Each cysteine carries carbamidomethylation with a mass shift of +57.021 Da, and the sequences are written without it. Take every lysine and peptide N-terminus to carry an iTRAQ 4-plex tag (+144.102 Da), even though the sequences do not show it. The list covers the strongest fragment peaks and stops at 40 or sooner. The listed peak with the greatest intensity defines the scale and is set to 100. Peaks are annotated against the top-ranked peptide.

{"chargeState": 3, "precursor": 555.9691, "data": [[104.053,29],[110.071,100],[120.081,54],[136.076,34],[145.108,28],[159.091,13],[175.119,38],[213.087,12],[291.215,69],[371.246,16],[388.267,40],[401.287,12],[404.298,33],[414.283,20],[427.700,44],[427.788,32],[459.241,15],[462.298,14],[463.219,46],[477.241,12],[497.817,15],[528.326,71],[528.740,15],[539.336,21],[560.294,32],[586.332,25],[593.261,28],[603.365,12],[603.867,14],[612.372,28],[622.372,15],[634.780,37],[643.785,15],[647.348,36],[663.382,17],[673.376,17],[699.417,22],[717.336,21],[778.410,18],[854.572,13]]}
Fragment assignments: 175.119 -> y1 +R, 401.287 -> y3 +LL, 663.382 -> y5 +FD, 778.410 -> y6 +D, 477.241 -> b4, 647.348 -> b6 +LG, 586.332 -> y10-H2O^2, 120.081 -> F immonium, 145.108 -> intact tag
Sequences that fit: {"ASSSLGLQDFDLLR": "90%"}
Mods: only the fixed ones | Molecular formula: C70[13C]3H120N19[15N]O24 | Monoisotopic mass: 1664.8855 Da | Precursor error: -0.0 ppm | Bonds covered: 6 of 13 | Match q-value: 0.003 | Measured neutral mass: 1664.885 Da

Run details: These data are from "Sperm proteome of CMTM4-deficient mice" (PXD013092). The sample was prepared from Mus musculus. Conditions of this sample: material: sperm; itraq mix: Cmtm4 knockout and wild type. Digestion was done with trypsin. Instrument: Q Exactive.